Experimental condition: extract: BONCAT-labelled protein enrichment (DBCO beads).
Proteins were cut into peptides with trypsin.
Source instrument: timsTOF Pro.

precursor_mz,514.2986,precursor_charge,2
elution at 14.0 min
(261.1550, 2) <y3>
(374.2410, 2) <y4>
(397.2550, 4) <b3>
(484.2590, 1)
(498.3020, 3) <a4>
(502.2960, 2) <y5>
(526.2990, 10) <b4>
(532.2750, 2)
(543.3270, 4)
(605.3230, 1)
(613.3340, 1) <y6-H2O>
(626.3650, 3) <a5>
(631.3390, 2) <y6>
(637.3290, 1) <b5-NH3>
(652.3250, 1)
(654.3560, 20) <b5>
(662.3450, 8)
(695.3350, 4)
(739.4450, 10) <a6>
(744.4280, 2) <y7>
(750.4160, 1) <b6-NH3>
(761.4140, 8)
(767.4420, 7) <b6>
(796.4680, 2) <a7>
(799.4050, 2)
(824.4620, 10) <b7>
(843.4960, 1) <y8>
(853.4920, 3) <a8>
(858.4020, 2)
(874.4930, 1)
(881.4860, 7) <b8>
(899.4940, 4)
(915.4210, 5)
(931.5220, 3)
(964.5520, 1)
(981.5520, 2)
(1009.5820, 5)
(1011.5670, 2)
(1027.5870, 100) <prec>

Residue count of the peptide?
Its length is 9 residues.

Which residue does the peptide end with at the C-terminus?
K (lysine).

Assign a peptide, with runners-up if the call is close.
(+27.99)-RVIEQLGGK (good, 85%)

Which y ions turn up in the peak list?
y3, y4, y5, y6, y7 and y8.

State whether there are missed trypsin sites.
The peptide has 1, after R1.

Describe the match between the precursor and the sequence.
That is an error of +0.4 ppm, since the calculated m/z is 514.2984.